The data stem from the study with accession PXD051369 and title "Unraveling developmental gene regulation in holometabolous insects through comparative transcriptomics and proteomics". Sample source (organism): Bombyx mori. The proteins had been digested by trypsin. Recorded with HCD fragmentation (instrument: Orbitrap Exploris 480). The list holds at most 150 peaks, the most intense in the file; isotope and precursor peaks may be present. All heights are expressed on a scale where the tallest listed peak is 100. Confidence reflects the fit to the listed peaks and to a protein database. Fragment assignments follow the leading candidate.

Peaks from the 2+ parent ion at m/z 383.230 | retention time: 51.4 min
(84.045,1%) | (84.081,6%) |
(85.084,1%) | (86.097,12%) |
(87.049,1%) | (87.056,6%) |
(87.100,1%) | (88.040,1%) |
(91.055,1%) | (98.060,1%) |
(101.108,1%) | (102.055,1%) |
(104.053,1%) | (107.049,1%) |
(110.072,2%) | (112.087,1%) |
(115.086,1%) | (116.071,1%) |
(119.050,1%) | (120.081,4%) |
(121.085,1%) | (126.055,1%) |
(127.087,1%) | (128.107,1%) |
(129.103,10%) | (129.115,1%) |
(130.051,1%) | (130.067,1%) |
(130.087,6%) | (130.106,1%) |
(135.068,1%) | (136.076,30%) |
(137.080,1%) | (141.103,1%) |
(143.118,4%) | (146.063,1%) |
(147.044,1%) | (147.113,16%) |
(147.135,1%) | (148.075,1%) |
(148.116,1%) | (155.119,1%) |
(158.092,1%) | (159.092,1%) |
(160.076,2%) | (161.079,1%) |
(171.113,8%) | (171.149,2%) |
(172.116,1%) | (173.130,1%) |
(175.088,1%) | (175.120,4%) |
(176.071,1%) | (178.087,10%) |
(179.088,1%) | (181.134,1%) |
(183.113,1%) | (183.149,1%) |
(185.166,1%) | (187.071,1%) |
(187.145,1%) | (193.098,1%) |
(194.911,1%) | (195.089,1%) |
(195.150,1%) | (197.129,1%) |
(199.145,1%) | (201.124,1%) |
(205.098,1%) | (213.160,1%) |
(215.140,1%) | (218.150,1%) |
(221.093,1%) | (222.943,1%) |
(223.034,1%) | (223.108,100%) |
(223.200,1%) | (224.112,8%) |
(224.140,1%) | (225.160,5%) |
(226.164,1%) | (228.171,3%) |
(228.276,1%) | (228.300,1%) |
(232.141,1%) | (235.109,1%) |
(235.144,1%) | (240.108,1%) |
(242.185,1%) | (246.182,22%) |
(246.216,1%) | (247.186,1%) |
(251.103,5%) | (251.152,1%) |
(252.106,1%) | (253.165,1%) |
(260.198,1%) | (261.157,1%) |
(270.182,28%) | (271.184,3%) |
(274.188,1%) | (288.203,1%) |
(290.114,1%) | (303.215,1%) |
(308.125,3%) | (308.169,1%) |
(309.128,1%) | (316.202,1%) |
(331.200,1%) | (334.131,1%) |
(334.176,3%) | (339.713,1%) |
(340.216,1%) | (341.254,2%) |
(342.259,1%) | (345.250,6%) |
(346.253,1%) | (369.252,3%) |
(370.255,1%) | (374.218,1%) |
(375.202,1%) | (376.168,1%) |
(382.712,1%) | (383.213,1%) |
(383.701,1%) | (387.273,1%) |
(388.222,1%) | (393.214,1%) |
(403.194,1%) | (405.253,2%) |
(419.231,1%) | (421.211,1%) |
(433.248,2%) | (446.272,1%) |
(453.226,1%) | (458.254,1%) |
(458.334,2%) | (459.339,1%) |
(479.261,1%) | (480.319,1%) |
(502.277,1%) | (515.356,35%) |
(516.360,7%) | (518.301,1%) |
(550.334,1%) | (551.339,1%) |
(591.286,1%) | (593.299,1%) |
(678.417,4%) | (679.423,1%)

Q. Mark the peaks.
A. 147.113: y1, 246.182: y2, 345.250: y3, 458.334: y4, 515.356: y5, 678.417: y6, 339.713: y6++, 251.103: b2, 308.125: b3, 421.211: b4, 129.103: y1-H2O, 130.087: y1-NH3, 228.171: y2-H2O, 331.200: y6-NH3++, 290.114: b3-H2O, 403.194: b4-H2O, 223.108: a2, 393.214: a4, 143.118: int GL-CO, 171.113: int GL, 171.149: int VV-CO, 185.166: int LV-CO, 193.098: int YG-CO, 199.145: int VV, 213.160: int LV, 221.093: int YG, 270.182: int GLV, 334.176: int YGL, 369.252: int GLVV, 433.248: int YGLV, 84.081: imm. K-NH3, 86.097: imm. L/I, 101.108: imm. K, 136.076: imm. Y, 85.084: imm. K-NH3 M+1, 87.100: imm. L/I M+1, 137.080: imm. Y M+1, 148.116: y1 M+1, 172.116: int GL M+1, 224.112: a2 M+1, 247.186: y2 M+1, 252.106: b2 M+1, 271.184: int GLV M+1, 309.128: b3 M+1, 340.216: y6++ M+1, 346.253: y3 M+1, 370.255: int GLVV M+1, 459.339: y4 M+1, 516.360: y5 M+1, 679.423: y6 M+1

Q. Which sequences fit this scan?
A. SYGLVVK
Assignment confidence: 0.99

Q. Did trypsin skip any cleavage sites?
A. No site was missed.

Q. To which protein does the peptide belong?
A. 60S acidic ribosomal protein P0 (RpP0, Q5UAU1), residues 184 to 190; it is shared, with other genes numbering 1.